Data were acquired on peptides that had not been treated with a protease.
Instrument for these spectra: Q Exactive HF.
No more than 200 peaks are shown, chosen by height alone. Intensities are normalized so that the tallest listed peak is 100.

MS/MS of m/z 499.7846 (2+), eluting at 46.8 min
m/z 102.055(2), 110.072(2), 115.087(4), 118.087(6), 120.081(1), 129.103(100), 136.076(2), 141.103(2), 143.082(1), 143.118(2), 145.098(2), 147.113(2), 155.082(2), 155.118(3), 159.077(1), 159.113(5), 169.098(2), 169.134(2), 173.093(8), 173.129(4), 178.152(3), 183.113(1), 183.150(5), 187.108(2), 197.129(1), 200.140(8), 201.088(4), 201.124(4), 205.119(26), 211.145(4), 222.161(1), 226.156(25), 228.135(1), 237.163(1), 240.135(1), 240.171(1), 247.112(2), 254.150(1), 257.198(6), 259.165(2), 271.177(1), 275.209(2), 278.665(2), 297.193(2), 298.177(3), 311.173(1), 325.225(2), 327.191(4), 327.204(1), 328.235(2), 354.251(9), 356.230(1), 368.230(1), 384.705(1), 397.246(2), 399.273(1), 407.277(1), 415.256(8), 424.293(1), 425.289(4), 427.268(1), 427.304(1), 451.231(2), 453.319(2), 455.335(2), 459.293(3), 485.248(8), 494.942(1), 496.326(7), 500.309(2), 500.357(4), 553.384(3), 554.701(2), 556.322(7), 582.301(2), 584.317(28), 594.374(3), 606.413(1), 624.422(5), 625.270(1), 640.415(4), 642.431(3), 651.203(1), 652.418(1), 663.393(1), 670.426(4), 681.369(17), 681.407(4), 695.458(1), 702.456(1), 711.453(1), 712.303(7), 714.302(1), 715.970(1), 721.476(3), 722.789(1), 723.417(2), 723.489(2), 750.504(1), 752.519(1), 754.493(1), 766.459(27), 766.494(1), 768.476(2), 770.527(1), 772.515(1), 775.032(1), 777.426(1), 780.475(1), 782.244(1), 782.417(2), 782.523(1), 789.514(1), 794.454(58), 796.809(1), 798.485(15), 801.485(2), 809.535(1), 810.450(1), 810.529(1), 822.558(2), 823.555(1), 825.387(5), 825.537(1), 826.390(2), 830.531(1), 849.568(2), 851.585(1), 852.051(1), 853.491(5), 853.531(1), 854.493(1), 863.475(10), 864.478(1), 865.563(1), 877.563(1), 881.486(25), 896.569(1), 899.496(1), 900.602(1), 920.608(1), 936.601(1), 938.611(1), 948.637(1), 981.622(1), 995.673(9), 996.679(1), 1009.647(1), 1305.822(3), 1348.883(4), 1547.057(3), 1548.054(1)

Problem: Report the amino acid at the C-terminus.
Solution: V = valine.

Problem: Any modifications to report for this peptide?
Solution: No, none.

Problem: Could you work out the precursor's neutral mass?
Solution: Mass (neutral) 997.555 Da, computed as (m/z − 1.00728) × 2.

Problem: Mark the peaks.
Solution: 118.09 y1 | 205.12 y2 | 415.26 y4 | 670.43 y6 | 798.49 y7 | 201.09 b2 | 485.25 b4 | 584.32 b5 | 681.37 b6 | 794.45 b7 | 881.49 b8 | 187.11 y2-H2O | 397.25 y4-H2O | 652.42 y6-H2O | 327.20 y6-NH3++ | 780.48 y7-H2O | 777.43 b7-NH3 | 863.48 b8-H2O | 173.09 a2 | 556.32 a5 | 766.46 a7 | 853.49 a8 | 298.18 internal PLS | 102.06 imm(E) | 854.49 a8 13C | 864.48 b8-H2O 13C

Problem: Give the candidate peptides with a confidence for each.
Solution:
- AEQRVPLSV	very strong, 99%

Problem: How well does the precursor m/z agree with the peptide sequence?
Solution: The expected m/z is 499.7851, making the error -1.0 ppm.

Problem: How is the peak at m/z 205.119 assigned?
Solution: That's y2 at m/z 205.119, in other words the last 2 residues (SV), charge 1+.